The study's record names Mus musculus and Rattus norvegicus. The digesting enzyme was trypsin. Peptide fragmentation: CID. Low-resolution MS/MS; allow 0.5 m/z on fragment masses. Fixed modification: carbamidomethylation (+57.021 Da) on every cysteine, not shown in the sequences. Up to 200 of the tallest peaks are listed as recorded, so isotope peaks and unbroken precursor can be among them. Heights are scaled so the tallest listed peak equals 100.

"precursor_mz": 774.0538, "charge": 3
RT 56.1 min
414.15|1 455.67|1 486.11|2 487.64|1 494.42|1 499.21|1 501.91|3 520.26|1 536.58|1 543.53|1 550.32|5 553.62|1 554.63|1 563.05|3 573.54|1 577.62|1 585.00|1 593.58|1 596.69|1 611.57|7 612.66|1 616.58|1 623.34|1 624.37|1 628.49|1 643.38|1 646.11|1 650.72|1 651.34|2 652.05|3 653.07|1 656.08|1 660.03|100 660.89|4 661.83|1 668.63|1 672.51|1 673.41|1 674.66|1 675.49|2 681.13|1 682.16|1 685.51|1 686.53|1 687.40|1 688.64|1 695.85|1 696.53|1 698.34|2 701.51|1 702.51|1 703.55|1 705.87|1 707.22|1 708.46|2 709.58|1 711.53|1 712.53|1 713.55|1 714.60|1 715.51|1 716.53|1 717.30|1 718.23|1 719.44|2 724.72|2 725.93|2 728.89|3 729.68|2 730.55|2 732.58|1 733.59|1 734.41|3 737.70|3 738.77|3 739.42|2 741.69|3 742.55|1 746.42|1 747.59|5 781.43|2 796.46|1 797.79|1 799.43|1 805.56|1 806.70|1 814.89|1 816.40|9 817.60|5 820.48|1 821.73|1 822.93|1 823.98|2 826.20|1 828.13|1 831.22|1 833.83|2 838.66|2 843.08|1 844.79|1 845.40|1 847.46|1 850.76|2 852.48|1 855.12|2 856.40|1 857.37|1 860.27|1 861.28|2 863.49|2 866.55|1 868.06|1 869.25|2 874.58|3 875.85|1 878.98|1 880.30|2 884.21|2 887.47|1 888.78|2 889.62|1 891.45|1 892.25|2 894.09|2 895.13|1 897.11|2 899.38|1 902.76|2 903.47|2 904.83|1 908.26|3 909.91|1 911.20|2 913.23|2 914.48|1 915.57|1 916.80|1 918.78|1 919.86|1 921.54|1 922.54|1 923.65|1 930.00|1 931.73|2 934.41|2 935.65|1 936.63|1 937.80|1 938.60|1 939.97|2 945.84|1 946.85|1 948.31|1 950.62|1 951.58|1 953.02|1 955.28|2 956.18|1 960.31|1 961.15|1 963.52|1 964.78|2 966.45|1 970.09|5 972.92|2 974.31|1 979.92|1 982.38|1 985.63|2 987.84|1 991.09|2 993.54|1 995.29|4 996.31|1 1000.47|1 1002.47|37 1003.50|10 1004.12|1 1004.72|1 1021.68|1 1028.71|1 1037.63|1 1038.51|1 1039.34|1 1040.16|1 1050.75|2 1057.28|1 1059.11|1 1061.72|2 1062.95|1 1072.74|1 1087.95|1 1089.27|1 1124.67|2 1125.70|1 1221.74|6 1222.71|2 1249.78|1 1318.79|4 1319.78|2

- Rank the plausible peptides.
  RQVDEGMWPPPNNLLNQSPK, probability 99%

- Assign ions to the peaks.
  b8 2+ 501.91
b9 2+ 550.32
y10 2+ 563.05
y11 2+ 611.57
y12 2+ 660.03
y7-H2O 781.43
b7 816.40
b15 2+ 874.58
b16 2+ 931.73
b8 1002.47
b8 13C 1003.50
y11 1221.74
y11 13C 1222.71
y12 1318.79
y12 13C 1319.78

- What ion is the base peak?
  At m/z 660.03 the ion is y12 2+, which denotes the last 12 residues (PPPNNLLNQSPK), charge 2+.

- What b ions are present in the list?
  b7, b8, b9, b15 and b16.

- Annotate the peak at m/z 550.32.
  Ion b9 2+ is the peak at m/z 550.32: the first 9 residues (RQVDEGMWP), charge 2+.

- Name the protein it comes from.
  SRC kinase signaling inhibitor 1 (Srcin1, Q9QWI6, Mus musculus), residues 894 to 913.